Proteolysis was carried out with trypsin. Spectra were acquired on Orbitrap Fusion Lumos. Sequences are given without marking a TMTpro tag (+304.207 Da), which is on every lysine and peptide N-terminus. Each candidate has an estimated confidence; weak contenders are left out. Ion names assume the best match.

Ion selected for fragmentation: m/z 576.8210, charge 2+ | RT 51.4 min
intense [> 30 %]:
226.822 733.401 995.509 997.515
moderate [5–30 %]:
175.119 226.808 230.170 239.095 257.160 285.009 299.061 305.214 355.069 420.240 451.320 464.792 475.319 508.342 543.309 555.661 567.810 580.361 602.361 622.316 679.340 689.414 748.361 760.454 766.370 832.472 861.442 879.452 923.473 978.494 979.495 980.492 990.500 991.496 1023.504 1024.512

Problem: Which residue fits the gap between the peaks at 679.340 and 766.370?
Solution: Difference 87.030, in line with serine (S) (residue mass 87.032).

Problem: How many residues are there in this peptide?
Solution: Number of residues: 8.

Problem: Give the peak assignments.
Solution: 175.119 [y1]; 602.361 [y6]; 733.401 [y7]; 420.240 [b1]; 622.316 [b3]; 679.340 [b4]; 766.370 [b5]; 879.452 [b6]; 257.160 [y2-NH3]; 748.361 [b5-H2O]; 861.442 [b6-H2O]; 567.810 [precursor-H2O(2+)]; 305.214 [intact tag]

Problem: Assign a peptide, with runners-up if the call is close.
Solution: N(+0.98)MAGSLVR [confident, 99%]

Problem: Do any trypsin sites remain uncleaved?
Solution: It has none.